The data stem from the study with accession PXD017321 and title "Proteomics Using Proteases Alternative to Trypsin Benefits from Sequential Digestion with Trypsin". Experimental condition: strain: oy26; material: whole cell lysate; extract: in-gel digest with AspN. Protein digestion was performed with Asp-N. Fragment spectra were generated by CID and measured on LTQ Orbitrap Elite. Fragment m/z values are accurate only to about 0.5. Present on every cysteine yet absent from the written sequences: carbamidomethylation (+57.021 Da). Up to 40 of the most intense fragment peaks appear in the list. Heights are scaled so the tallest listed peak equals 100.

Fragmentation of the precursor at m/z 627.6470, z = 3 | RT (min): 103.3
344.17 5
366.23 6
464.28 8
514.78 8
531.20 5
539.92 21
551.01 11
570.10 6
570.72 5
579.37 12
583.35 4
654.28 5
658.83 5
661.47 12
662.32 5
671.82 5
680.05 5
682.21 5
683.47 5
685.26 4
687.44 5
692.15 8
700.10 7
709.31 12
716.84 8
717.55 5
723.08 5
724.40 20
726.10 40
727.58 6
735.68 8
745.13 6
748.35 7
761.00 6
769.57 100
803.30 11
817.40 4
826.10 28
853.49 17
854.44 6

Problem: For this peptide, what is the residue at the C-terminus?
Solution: Lysine, i.e. K.

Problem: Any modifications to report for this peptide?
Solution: Modifications to report: none.

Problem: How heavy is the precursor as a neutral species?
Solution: A neutral mass of 1879.919 Da follows from (m/z − 1.00728) × 3.

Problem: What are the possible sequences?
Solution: DDLSEKDPQELFAFVK - very strong, 99%

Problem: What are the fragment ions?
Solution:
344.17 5 b3
366.23 6 unknown
464.28 8 y4
514.78 8 b9(2+)
531.20 5 unknown
539.92 21 y9(2+)
551.01 11 y14(3+)
570.10 6 unknown
570.72 5 unknown
579.37 12 b10(2+)
583.35 4 unknown
654.28 5 unknown
658.83 5 unknown
661.47 12 y11(2+)
662.32 5 unknown
671.82 5 unknown
680.05 5 unknown
682.21 5 unknown
683.47 5 unknown
685.26 4 unknown
687.44 5 unknown
692.15 8 unknown
700.10 7 unknown
709.31 12 b12(2+)
716.84 8 y12-H2O(2+)
717.55 5 unknown
723.08 5 unknown
724.40 20 y6
726.10 40 y12(2+)
727.58 6 unknown
735.68 8 unknown
745.13 6 unknown
748.35 7 unknown
761.00 6 unknown
769.57 100 y13(2+)
803.30 11 b7
817.40 4 unknown
826.10 28 y14(2+)
853.49 17 y7
854.44 6 y7+i